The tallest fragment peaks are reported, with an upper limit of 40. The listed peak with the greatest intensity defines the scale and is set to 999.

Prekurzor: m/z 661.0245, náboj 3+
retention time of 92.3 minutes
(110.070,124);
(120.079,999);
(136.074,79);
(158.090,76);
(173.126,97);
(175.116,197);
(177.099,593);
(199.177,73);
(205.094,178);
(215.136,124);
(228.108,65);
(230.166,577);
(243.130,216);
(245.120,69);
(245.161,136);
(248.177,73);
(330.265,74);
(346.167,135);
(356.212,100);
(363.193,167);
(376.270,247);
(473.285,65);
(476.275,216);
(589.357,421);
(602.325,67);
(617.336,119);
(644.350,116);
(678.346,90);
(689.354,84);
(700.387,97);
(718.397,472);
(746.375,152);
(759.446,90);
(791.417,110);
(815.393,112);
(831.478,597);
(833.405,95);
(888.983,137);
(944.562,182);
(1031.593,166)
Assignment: GFGSDK[TMT6plex]ESILELITSR [99%]
Modifications: a TMT 6/10/11-plex tag on K6 | Bond coverage: 10 of 15 | Observed mass: 1980.052 Da | Stretches of unproven order: G1-F2, G3-D5, K6-E7, T14-S15
Peak assignments: 175.116 = y1; 363.193 = y3; 476.275 = y4; 589.357 = y5; 718.397 = y6; 831.478 = y7; 944.562 = y8; 1031.593 = y9; 759.446 = y11²⁺; 888.983 = y14²⁺; 205.094 = b2; 158.090 = y1-NH3; 245.120 = y2-NH3; 346.167 = y3-NH3; 700.387 = y6-H2O; 177.099 = a2; 215.136 = int(IT); 243.130 = int(LE); 356.212 = int(ILE); 473.285 = int(DK[TMT6plex]); 602.325 = int(DK[TMT6plex]E); 617.336 = int(GSDK[TMT6plex]); 689.354 = int(SDK[TMT6plex]E); 120.079 = immonium F; 230.166 = whole tag

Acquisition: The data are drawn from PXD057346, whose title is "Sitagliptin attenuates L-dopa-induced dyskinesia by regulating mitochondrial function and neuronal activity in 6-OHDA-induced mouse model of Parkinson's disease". The sample was obtained from Mus musculus. Sample details: run type: fraction series; material: striatum; mixed conditions: vehicle + L-dopa and sitagliptin + L-dopa; fraction: fraction 09. Digestion: trypsin. Tandem mass spectra were obtained on Orbitrap Exploris 240 by means of HCD fragmentation.